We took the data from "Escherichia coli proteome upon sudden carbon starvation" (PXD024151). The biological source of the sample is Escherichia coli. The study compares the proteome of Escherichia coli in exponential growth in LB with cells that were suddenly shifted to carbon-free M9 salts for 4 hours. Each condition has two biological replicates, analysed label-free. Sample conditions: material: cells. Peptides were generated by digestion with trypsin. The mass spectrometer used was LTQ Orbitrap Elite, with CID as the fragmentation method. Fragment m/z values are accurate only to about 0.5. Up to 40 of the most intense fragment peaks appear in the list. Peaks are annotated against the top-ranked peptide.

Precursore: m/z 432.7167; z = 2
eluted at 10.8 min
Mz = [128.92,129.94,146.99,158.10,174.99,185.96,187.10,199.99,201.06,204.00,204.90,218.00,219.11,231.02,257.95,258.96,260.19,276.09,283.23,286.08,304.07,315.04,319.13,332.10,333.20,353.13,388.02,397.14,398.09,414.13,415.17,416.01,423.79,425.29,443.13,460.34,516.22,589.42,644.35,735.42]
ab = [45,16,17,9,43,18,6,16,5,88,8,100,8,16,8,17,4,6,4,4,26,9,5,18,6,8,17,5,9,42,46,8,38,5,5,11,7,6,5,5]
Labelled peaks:
mz,ion
146.99,y1 +K
204.00,y2 +G
332.10,y3 +Q
460.34,y4 +Q
231.02,y4²⁺
276.09,b2 +QF
128.92,y1-H2O
185.96,y2-H2O
315.04,y3-NH3
443.13,y4-NH3
257.95,b2-H2O
258.96,b2-NH3
388.02,b3-NH3
516.22,b4-NH3
644.35,b5-NH3
423.79,precursor-H2O²⁺
Sequence: QFEQQGK, 99%
Modifications: none | Formula: C37H57N11O13 | Theoretical neutral mass: 863.4137 Da | Precursor error: +5.9 ppm | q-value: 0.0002 | Measured neutral mass: 863.419 Da